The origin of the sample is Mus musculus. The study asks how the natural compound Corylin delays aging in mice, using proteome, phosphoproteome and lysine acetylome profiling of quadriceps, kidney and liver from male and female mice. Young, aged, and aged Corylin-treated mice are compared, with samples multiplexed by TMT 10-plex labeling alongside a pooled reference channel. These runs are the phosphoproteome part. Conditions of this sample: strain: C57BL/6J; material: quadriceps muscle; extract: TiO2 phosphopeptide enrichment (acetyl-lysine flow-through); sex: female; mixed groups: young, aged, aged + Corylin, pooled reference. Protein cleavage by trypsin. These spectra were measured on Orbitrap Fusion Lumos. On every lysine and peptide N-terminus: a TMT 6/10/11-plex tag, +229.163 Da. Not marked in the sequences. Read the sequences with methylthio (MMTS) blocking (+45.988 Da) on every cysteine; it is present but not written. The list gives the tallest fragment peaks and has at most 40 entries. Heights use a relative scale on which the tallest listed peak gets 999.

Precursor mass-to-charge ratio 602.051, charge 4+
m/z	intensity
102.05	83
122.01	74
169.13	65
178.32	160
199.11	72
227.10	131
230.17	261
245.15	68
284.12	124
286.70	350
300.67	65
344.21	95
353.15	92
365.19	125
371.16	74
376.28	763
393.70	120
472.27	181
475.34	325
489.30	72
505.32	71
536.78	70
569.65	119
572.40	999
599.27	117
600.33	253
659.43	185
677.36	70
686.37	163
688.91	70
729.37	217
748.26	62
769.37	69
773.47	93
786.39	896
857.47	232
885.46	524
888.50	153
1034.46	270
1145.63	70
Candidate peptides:
1. NQQEGVCPEGSIDNSPVK (almost certain, 99%)
PTMs: only the fixed ones | Intensity explained: 85% | Bond coverage: 14 of 17 | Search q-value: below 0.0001 | Protein: Serotransferrin (Tf, Q921I1) | Residues: 344-361 | Order taken from the database: P8-E9, G10-I12
Fragment assignments: 102.05: immonium E | 199.11: internal PE-CO | 227.10: internal PE | 230.17: intact tag | 284.12: internal PEG | 286.70: y3^2 | 344.21: b1 | 371.16: internal PEGS | 376.28: y1 | 472.27: b2 | 475.34: y2 | 572.40: y3 | 599.27: internal PEGSID | 600.33: b3 | 659.43: y4 | 677.36: y11-H2O^2 | 686.37: y11^2 | 729.37: b4 | 769.37: b5-NH3 | 773.47: y5 | 786.39: b5 | 857.47: a6 | 885.46: b6 | 888.50: y6 | 1034.46: b7 | 1145.63: y9